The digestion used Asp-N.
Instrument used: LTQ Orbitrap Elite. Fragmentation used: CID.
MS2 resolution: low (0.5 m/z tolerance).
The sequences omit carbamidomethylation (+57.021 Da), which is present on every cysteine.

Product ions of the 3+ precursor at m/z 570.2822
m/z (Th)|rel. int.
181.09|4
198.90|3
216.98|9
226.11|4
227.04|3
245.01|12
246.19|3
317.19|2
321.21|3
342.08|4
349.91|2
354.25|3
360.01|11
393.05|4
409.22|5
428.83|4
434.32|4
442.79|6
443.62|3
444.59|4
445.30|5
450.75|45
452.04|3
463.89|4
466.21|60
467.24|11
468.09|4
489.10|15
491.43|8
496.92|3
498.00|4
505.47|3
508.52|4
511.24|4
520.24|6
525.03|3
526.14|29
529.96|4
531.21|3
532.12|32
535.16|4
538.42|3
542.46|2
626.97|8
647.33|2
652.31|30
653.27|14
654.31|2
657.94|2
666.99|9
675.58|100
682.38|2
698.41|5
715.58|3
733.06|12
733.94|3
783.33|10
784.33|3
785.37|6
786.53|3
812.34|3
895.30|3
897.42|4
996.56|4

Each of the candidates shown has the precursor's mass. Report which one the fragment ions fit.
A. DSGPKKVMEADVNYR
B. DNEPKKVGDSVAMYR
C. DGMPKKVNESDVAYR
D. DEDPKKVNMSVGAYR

It's D: DEDPKKVNMSVGAYR. For the b and y ions, the match counts are 2 for A, 3 for B, 2 for C and 13 for D.

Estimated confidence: very strong, 99%
Assignments:
ion	m/z
y3	409.22
y4	466.21
y6	652.31
y7	783.33
y8	897.42
y9	996.56
y11^2	626.97
y12^2	675.58
y12^3	450.75
y13^2	733.06
y13^3	489.10
y14^3	532.12
b2	245.01
b3	360.01
b7	812.34
b8^2	463.89
b3-H2O	342.08
a2	216.98
y4 M+1	467.24
y6 M+1	653.27
y7 M+1	784.33